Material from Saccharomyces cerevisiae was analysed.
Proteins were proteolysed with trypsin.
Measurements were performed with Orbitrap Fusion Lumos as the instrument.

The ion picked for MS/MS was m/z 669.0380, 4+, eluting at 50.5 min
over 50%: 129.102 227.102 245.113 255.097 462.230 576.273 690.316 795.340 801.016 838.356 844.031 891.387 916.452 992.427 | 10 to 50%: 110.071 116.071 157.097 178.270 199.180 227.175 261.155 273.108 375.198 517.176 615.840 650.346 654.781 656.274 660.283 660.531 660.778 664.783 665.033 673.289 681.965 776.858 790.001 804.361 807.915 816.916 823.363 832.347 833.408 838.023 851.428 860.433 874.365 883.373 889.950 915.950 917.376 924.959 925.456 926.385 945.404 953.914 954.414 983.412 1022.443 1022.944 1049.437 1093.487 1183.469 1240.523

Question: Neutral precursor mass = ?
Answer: The expression (m/z − 1.00728) × 4 evaluates to 2672.123 Da.

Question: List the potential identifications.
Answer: (+42.01)-TEDEIHEDTAHLM(+15.99)TTSNNNSNNK (confidence 0.90)

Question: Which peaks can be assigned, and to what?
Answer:
ion	m/z
Imm-H	110.071
a1	116.071
y1-H2O	129.102
a2	245.113
b2-H2O	255.097
y2	261.155
b2	273.108
y3	375.198
y4	462.230
b4	517.176
y5	576.273
prec-NH3^4	664.783
prec-NH3^4 M+1	665.033
y6-NH3	673.289
y18^3	681.965
y6	690.316
y21^3	801.016
y7	804.361
y15-NH3^2	823.363
b14-H2O^2	832.347
y22^3	844.031
y8-NH3	874.365
y8	891.387
b16-H2O^2	926.385
y17-NH3^2	945.404
y17^2	953.914
y17^2 M+1	954.414
b17-H2O^2	983.412
y18^2	1022.443
y18^2 M+1	1022.944
b18^2	1049.437
y10	1093.487
b10	1183.469
y11	1240.523

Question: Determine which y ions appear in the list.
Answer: y2, y3, y4, y5, y6, y7, y8, y10, y11, y17, y18, y21 and y22.

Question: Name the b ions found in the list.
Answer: b2, b4, b10 and b18.